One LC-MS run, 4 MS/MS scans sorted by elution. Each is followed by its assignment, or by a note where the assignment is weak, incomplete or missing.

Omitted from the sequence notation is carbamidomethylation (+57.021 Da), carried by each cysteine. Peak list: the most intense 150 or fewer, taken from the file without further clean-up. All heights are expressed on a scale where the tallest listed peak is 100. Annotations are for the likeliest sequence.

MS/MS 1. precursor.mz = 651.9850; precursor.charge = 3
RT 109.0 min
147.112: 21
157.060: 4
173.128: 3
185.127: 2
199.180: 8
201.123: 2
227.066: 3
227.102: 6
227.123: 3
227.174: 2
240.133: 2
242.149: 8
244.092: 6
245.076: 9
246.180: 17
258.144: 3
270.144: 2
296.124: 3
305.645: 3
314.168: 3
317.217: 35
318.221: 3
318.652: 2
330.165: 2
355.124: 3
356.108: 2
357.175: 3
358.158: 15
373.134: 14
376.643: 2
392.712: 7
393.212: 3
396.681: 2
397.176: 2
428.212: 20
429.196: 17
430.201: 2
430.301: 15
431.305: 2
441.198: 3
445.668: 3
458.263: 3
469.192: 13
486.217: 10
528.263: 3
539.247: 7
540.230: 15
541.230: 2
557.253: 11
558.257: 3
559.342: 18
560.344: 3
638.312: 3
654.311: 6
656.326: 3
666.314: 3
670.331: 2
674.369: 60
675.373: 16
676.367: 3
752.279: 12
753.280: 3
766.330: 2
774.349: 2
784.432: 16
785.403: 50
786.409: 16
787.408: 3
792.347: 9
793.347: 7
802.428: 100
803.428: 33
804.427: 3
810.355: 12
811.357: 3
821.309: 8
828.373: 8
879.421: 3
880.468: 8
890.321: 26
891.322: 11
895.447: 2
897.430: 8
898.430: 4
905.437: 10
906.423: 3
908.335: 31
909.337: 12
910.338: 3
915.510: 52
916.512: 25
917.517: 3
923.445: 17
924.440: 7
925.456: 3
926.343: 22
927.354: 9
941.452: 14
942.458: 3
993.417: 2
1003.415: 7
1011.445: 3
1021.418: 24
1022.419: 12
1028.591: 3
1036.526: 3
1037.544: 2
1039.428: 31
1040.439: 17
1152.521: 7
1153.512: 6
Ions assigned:
y_1 +K	147.112
y_2 +V	246.180
y_3 +A	317.217
y_4 +I	430.301
y_5 +E	559.342
y_6 +D	674.369
y_7 +Q	802.428
y_8 +I	915.510
y_8 2+	458.263
y_9 +L	1028.591
b_2 +KE	258.144
b_6	752.279
b_6 2+	376.643
b_8 +SS	926.343
b_9 +L	1039.428
b_10 +I	1152.521
y_7-NH3	785.403
y_7-H2O 2+	392.712
b_2-H2O	240.133
b_4-H3PO4	428.212
b_6-H3PO4	654.311
b_7-H2O	821.309
b_8-H3PO4	828.373
b_8-H2O	908.335
b_9-H3PO4	941.452
b_9-H2O	1021.418
b_14-H2O 2+	810.355
int SL-CO	173.128
int IA	185.127
int LI-CO	199.180
int SL	201.123
int DE-H2O	227.066
int PE	227.102
int LI	227.174
int IQ	242.149
int QD	244.092
int DE	245.076
int EIA	314.168
int QDE-H2O	355.124
int IQD	357.175
int DEI	358.158
int QDE	373.134
int DEIA	429.196
int IQDE	486.217
y_3 M+1	318.221
y_7-H2O 2+ M+1	393.212
int DEIA M+1	430.201
y_4 M+1	431.305
y_5 M+1	560.344
y_6 M+1	675.373
b_6 M+1	753.280
y_7-NH3 M+1	786.409
y_7-NH3 M+2	787.408
y_7 M+1	803.428
y_7 M+2	804.427
b_8-H2O M+1	909.337
b_8-H2O M+2	910.338
y_8 M+1	916.512
y_8 M+2	917.517
b_8 M+1	927.354
b_9-H3PO4 M+1	942.458
b_9-H2O M+1	1022.419
b_9 M+1	1040.439
Top candidate: KETS[Phospho]PESSLIQDEIAVK [highly likely]; KET[Phospho]SPESSLIQDEIAVK [less likely]
Too few site-determining ions to place the modification firmly.
Molecular formula: C80H137N20O34P
Precursor neutral mass: 1952.933 Da

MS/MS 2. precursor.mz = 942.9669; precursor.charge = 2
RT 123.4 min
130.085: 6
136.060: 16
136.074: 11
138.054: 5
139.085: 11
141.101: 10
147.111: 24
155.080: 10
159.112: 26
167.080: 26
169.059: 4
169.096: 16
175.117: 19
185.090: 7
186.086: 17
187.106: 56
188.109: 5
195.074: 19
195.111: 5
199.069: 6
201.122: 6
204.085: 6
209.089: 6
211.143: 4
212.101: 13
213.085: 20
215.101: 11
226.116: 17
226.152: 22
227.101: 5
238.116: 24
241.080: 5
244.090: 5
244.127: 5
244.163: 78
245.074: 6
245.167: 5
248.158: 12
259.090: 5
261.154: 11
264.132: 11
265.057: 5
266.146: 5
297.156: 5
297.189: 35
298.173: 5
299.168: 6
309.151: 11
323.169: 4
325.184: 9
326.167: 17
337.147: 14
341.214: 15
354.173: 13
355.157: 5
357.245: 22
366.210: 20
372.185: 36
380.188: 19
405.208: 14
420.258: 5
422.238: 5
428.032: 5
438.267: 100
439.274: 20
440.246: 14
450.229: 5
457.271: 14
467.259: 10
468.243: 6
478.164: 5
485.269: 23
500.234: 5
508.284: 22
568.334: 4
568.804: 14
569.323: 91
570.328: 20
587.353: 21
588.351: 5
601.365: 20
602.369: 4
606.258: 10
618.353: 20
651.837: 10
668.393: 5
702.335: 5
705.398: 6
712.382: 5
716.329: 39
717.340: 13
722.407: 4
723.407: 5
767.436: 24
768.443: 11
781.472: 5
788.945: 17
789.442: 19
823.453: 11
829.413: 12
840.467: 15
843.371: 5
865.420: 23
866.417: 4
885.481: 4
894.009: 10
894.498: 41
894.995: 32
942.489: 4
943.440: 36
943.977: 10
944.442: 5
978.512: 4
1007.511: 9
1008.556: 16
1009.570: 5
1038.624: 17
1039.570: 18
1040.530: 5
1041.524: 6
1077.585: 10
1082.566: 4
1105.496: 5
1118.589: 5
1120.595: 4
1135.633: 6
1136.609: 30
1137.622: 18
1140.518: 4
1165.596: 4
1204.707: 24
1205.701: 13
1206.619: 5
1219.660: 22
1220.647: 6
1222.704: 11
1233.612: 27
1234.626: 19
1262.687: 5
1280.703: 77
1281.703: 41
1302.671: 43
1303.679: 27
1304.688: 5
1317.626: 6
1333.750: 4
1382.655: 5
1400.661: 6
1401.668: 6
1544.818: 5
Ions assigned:
y_1 +K	147.111
y_2 +P	244.163
y_3 +P	341.214
y_4 +P	438.267
y_6 +PT[Phospho]	716.329
y_7 +L	829.413
y_10 +PPL	1136.609
y_10 2+	568.804
y_12 +PS[Phospho]	1400.661
b_2 +SV	187.106
b_3 +G	244.127
b_4 +Q	372.185
b_5 +L	485.269
y_1-NH3	130.085
y_2-H2O	226.152
y_4-H2O	420.258
y_6-H3PO4	618.353
y_10-H3PO4	1038.624
y_10-H2O	1118.589
y_12-H3PO4	1302.671
y_12-H3PO4 2+	651.837
b_2-H2O	169.096
b_3-H2O	226.116
b_4-H2O	354.173
b_4-NH3	355.157
b_5-H2O	467.259
b_5-NH3	468.243
a_2	159.112
a_5	457.271
int GQL	299.168
b_2 M+1	188.109
y_2 M+1	245.167
y_4 M+1	439.274
y_10 M+1	1137.622
y_12-H3PO4 M+1	1303.679
y_12-H3PO4 M+2	1304.688
y_12 M+1	1401.668
Top candidate: SVGQLPS[Phospho]PPLLPT[Phospho]PPPK [almost certain]
Molecular formula: C81H135N19O28P2
Precursor neutral mass: 1883.919 Da

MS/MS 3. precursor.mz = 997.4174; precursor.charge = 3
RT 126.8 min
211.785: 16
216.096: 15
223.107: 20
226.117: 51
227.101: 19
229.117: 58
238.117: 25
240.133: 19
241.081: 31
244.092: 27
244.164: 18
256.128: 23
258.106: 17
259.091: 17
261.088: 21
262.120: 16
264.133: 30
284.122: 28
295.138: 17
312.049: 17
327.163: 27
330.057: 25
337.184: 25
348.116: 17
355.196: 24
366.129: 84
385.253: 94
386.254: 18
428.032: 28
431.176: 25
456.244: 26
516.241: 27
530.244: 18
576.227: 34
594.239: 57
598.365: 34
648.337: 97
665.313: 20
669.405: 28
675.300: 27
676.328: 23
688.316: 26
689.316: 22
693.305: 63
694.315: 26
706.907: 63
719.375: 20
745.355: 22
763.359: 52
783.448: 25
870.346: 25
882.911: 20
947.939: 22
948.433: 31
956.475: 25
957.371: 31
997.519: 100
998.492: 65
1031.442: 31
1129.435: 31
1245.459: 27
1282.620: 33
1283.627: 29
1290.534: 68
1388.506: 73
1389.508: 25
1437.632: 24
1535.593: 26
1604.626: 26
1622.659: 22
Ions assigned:
y_3 +PLR	385.253
y_7	870.346
y_8 +S	957.371
y_10 +GD	1129.435
y_13 +GSD	1388.506
y_14 +F	1535.593
b_3 +YSD	366.129
b_5 +VE	594.239
b_6 +V	693.305
b_9 +PAS	948.433
y_10-H3PO4	1031.442
y_10-H3PO4 2+	516.241
y_13-H3PO4	1290.534
y_15-H2O	1604.626
b_3-H2O	348.116
b_5-H2O	576.227
b_6-H2O	675.300
b_14-H2O	1437.632
a_2	223.107
a_6	665.313
int PAS-H2O	238.117
int PAS	256.128
int VPAS	355.196
int SDVE	431.176
int PASVT	456.244
y_3 M+1	386.254
b_6 M+1	694.315
y_13 M+1	1389.508
Top candidate: YSDVEVPASVTGYSFGSDGDSGTCS[Phospho]PLR [more likely than not]; YSDVEVPASVTGYSFGSDGDSGT[Phospho]CSPLR [less likely]
Too few site-determining ions to place the modification firmly.
Precursor neutral mass: 2989.230 Da

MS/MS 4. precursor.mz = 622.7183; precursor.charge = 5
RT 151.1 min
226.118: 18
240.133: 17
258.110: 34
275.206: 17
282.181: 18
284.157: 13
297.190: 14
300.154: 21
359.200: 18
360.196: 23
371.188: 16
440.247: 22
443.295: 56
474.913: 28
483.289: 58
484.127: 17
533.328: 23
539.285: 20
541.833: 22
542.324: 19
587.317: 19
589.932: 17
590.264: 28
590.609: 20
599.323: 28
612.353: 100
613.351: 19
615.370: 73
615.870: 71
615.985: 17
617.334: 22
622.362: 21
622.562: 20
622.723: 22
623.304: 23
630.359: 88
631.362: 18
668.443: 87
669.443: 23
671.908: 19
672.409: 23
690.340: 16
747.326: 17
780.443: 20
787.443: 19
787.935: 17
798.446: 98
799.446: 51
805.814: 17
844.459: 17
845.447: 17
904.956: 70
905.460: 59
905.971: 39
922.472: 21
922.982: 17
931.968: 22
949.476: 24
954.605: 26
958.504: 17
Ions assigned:
y_2 +KK	275.206
y_4 +PA	443.295
y_6 +PK	668.443
y_9 +SAK	954.605
y_10 2+ +Q	541.833
y_11 2+ +F	615.370
y_12 2+ +L	671.908
y_15 2+ +DDD	844.459
b_5	483.289
b_6 +F	630.359
b_8 +PA	798.446
y_10-NH3 2+	533.328
y_17-H3PO4 2+	922.472
b_6-H2O	612.353
b_8-H2O	780.443
int GEA	258.110
int PAL	282.181
int SPV	284.157
int AKP	297.190
int LGE	300.154
int ALGE	371.188
b_6-H2O M+1	613.351
y_11 2+ M+1	615.870
b_6 M+1	631.362
y_6 M+1	669.443
y_12 2+ M+1	672.409
b_8 M+1	799.446
y_17-H3PO4 2+ M+1	922.982
Top candidate: AKSPVFPALGEAS[Phospho]SDDDLFQSAKPKPAKK [about even]; AKSPVFPALGEASS[Phospho]DDDLFQSAKPKPAKK [about even]
Too few site-determining ions to place the modification firmly.
Precursor neutral mass: 3108.555 Da

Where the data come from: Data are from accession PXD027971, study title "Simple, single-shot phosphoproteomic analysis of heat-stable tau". The study covers Macaca mulatta and Rattus norvegicus. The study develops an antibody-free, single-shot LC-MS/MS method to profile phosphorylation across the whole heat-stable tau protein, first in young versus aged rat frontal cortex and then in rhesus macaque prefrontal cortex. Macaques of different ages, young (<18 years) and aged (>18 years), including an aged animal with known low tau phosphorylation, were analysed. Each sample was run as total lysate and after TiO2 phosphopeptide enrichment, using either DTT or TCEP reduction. The sample: material: dorsolateral prefrontal cortex; time: 25.3 years of age; age group: aged; extract: heat-stable fraction, TiO2 phosphopeptide enrichment. Protease used: trypsin. The spectra were recorded on Q Exactive.